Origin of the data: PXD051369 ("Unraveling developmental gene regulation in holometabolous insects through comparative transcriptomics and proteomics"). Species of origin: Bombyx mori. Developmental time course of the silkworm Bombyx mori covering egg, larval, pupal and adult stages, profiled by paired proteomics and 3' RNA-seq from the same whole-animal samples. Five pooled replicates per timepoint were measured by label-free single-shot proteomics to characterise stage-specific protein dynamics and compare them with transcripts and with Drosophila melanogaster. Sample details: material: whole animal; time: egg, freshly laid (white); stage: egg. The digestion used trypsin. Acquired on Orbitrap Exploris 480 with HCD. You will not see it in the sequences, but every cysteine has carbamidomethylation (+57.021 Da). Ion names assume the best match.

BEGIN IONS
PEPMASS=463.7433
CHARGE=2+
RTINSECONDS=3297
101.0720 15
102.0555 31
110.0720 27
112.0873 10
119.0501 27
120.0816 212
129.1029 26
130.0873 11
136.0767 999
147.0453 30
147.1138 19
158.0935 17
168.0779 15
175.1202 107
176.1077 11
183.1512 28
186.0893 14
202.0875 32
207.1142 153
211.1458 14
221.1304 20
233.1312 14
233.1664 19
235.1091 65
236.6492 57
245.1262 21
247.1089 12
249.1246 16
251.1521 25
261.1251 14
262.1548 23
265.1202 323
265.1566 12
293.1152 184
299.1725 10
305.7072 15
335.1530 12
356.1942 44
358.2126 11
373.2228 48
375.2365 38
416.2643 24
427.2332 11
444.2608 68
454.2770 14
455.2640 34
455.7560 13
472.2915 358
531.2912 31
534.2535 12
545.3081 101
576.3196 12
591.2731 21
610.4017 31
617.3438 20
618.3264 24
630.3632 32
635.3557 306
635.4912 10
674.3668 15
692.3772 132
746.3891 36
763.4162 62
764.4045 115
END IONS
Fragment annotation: immonium Y (136.0767) | immonium F (120.0816) | a2 (207.1142) | y6 (692.3772) | y1 (175.1202) | y5 (545.3081) | y4 (444.2608) | b2 (235.1091) | y7 (763.4162) | y3 (373.2228) | y3-NH3 (356.1942) | y7-NH3 (746.3891) | FT-CO internal (221.1304) | y1-NH3 (158.0935) | FT internal (249.1246) | y6-H2O (674.3668) | y4-NH3 (427.2332) | immonium R-NH3 (112.0873)
Best hit: YAFTAPTR
Probability: 99%
Mods: none | Molecular formula: C43H63N11O12 | Backbone bonds with an ion: 6 of 7 | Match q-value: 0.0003 | Protein: Large ribosomal subunit protein eL14 (RpL14, Q5UAS4) | Location: 64-71 | Organism: Bombyx mori | Residues whose order the peaks leave open: P6-T7